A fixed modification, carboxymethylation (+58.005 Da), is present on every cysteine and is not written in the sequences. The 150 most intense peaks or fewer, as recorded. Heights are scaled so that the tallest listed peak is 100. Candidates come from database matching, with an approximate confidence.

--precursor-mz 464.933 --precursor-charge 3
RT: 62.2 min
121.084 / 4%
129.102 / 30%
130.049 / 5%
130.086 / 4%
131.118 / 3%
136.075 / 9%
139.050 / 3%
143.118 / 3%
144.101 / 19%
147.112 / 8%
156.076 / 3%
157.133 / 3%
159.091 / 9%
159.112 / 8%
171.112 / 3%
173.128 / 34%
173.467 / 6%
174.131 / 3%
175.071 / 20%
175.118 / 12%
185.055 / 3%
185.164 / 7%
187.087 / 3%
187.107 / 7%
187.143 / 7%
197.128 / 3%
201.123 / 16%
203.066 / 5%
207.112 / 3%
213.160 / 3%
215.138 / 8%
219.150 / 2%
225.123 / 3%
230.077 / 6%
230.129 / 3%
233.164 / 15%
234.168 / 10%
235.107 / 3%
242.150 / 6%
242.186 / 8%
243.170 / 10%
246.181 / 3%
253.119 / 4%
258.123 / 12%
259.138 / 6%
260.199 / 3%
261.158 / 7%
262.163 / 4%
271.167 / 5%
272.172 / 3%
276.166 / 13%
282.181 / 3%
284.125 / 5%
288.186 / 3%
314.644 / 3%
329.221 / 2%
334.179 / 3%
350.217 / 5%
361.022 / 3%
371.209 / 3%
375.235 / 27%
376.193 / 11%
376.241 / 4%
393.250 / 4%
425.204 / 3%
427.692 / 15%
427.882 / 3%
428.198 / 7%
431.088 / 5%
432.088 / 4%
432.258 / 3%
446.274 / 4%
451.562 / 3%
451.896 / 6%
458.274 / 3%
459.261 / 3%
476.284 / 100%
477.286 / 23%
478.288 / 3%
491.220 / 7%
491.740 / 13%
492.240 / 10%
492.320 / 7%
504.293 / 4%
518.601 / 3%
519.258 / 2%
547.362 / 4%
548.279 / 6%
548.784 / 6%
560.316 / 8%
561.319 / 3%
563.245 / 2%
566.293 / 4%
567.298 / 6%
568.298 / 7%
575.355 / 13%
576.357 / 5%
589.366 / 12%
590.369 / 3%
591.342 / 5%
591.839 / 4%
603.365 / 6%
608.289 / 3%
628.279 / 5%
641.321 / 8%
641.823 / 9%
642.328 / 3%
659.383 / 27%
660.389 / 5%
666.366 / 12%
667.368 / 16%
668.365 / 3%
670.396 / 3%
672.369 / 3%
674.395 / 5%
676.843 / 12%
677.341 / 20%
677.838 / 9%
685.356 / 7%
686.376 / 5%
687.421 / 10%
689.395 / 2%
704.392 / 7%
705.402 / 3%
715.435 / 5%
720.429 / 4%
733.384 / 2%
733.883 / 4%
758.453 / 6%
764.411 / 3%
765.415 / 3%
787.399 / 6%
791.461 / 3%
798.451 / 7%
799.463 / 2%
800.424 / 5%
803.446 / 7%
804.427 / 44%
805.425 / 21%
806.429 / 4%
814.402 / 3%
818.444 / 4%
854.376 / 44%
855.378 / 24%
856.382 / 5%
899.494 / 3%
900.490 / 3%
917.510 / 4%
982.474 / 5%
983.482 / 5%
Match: KLSFVNDLTVTR (99%)
Mods: none
Molecular formula: C62H105N17O19
Theoretical neutral mass: 1391.7773 Da
Cleavages seen: 10 of 11
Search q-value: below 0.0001
Order not fixed by the main ion series: K1-L2
Assignments: 175.118 y1, 276.166 y2, 375.235 y3, 589.366 y5, 704.392 y6, 818.444 y7, 242.186 b2, 329.221 b3, 476.284 b4, 575.355 b5, 288.186 b5^2, 689.395 b6, 804.427 b7, 917.510 b8, 459.261 b8^2, 259.138 y2-NH3, 230.129 y4-NH3^2, 686.376 y6-H2O, 800.424 y7-H2O, 567.298 y10-H2O^2, 458.274 b4-H2O, 672.369 b6-NH3, 787.399 b7-NH3, 899.494 b8-H2O, 547.362 a5, 334.179 internal-SFV, 376.241 y3 isotope, 477.286 b4 isotope, 478.288 b4 2nd isotope, 576.357 b5 isotope, 590.369 y5 isotope, 705.402 y6 isotope, 805.425 b7 isotope, 806.429 b7 2nd isotope, 900.490 b8-H2O isotope

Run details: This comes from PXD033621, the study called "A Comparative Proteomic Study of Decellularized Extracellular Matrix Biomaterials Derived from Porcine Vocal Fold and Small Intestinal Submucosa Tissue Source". Species: Sus scrofa. Experimental condition: material: vocal fold; treatment: decellularized. Proteolytic enzyme: trypsin. Acquisition was done on Orbitrap Fusion.